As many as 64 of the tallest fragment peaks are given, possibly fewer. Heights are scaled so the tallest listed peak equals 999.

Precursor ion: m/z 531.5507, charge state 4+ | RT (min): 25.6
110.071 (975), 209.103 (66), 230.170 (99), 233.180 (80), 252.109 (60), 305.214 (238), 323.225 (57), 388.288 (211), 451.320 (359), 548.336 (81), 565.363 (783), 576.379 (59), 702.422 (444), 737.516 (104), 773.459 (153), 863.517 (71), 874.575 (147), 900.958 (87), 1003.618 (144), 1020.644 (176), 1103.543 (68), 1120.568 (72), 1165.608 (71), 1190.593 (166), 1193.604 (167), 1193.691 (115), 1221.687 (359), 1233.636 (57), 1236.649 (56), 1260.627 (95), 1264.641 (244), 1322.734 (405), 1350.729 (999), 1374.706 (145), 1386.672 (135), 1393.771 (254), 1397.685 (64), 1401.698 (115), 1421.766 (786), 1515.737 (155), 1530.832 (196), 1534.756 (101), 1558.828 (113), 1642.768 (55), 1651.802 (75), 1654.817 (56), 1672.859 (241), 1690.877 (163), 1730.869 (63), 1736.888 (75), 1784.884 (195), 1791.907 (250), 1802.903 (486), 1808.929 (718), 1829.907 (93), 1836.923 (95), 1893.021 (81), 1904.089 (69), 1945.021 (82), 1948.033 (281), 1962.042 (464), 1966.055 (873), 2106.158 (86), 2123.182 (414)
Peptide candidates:
- (+304.21)-K(+304.21)HEW(+31.99)EAHNK(+304.21) - fairly confident, 90%
Precursor mass error: -0.2 ppm | Bonds covered: 8 of 8 | Protein's organism: Rattus norvegicus | Measured neutral mass: 2122.174 Da
Peak annotations:
| m/z | ion |
|---|---|
| 110.071 | Imm-H |
| 209.103 | internal AH |
| 252.109 | internal HN |
| 305.214 | cleaved tag |
| 451.320 | y1 |
| 548.336 | y2-NH3 |
| 565.363 | y2 |
| 702.422 | y3 |
| 737.516 | b1 |
| 773.459 | y4 |
| 874.575 | b2 |
| 1003.618 | b3 |
| 1103.543 | y6-NH3 |
| 1120.568 | y6 |
| 1193.691 | a4 |
| 1221.687 | b4 |
| 1322.734 | a5 |
| 1350.729 | b5 |
| 1386.672 | y8 |
| 1393.771 | a6 |
| 1421.766 | b6 |
| 1530.832 | a7 |
| 1558.828 | b7 |
| 1672.859 | b8 |
| 2123.182 | prec |

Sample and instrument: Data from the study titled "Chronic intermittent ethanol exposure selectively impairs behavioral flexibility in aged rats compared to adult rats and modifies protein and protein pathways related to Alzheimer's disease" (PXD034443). The sample analysed here came from Rattus norvegicus. Digestion: trypsin. Spectrometer: Q Exactive HF.